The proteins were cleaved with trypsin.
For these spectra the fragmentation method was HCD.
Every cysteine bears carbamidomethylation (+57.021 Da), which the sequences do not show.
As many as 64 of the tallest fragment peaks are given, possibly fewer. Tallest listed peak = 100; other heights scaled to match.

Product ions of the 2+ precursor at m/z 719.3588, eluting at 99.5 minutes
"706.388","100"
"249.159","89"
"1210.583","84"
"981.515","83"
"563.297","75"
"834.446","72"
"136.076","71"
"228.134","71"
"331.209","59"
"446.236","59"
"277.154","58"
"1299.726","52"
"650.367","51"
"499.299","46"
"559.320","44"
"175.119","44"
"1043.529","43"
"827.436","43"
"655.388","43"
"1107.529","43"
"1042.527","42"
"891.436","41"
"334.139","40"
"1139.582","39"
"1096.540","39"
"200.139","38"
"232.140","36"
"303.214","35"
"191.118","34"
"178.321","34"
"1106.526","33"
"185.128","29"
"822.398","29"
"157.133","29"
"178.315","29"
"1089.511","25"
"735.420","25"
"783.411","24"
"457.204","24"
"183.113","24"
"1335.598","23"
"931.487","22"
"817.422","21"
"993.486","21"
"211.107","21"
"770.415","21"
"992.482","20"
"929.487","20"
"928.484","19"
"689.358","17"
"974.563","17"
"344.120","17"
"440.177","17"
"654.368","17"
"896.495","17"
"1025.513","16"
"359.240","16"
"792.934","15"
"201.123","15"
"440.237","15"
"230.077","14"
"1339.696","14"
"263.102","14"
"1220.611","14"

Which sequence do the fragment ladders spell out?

Converting the precursor at m/z 719.3588 (2+) to neutral mass gives 1436.703 Da.

y series (read from the C-terminus; start 19.018, water plus a proton):
y1 175.119: +156.101 = R
y2 232.140: +57.021 = G
y3 331.209: +99.069 = V
y4 446.236: +115.027 = D
y5 559.320: +113.084 = L/I
y6 706.388: +147.068 = F
y7 834.446: +128.058 = Q
y8 981.515: +147.069 = F
y9 1096.540: +115.025 = D
y10 1210.583: +114.043 = N
From the last y ion up to MH+: 227.13 = a gap that may be A + R, or L/I + N, or Q + V (this step gives no order)

b-ion series, N-terminus onward, starting at 1.007 (a proton):
b2 228.134: +227.127 = a gap that may be A + R, or L/I + N, or Q + V (this step gives no order)
b4 457.204: +229.070 = a gap that may be D + N (this step gives no order)
b ion 992.482: +535.278 = a stretch that the mass alone does not identify

So far the sequence reads {227.127}NDFQFLDVGR, with masses in place of the unread parts. Read L as L or I.

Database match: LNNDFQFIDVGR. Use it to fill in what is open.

LN accounts for the 227.127 gap (calc. 227.127).
The peptide's calculated mass is 1436.705 Da.

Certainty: high
Labelled peaks: 175.119 [y1], 200.139 [a2], 211.107 [b2-NH3], 228.134 [b2], 232.140 [y2], 331.209 [y3], 344.120 [int. NND], 440.177 [b4-NH3], 446.236 [y4], 457.204 [b4], 559.320 [y5], 689.358 [y6-NH3], 706.388 [y6], 817.422 [y7-NH3], 834.446 [y7], 981.515 [y8], 992.482 [b8], 993.486 [b8 isotope], 1096.540 [y9], 1210.583 [y10]
Another precursor seems to contribute: IYASTTNALINTGDGVGM(ox)ALR (3+, m/z 718.70): 277.154 [b2], 359.240 [y3], 563.297 [y5], 822.398 [b8], 891.436 [y9], 1106.526 [y11]